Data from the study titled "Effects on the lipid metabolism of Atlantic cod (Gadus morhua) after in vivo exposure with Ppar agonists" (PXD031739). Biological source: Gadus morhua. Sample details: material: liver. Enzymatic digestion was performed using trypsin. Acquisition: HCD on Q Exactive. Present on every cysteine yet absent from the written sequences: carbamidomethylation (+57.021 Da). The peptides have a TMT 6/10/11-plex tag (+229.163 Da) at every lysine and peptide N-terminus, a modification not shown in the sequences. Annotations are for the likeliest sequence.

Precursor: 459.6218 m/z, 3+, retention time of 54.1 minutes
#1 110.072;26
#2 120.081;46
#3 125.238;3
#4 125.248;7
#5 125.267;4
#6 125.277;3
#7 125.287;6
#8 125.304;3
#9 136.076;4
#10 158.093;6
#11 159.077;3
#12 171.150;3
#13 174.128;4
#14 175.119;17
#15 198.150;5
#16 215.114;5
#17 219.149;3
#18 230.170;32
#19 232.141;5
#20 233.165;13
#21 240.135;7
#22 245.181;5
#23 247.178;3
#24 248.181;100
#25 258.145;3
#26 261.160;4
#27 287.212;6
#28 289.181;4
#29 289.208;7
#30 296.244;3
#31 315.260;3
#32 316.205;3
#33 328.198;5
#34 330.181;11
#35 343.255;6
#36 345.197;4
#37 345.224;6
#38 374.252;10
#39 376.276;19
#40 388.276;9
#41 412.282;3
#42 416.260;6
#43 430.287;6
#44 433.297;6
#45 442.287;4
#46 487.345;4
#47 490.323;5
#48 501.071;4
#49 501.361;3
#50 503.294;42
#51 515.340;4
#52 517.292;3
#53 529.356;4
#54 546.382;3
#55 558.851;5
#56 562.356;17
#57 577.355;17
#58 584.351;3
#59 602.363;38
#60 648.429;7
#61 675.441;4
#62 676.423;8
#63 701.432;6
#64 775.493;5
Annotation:
175.119: y1 +R
232.141: y2 +G
345.224: y3 +L
416.260: y4 +A
503.294: y5 +S
602.363: y6 +V
701.432: y7 +V
490.323: b2 +FL
577.355: b3 +S
676.423: b4 +V
775.493: b5 +V
158.093: y1-NH3
215.114: y2-NH3
328.198: y3-NH3
584.351: y6-H2O
648.429: a4
240.135: int. VSA-H2O
258.145: int. VSA
120.081: immonium F
230.170: tag ion
Ranking: {"FLSVVVSALGR": "near certain"}
Modifications: only the fixed ones
Formula: C61[13C]4H110N15[15N]O16
Backbone bonds with an ion: 9 of 10
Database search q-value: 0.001
Stretches of unproven order: F1-L2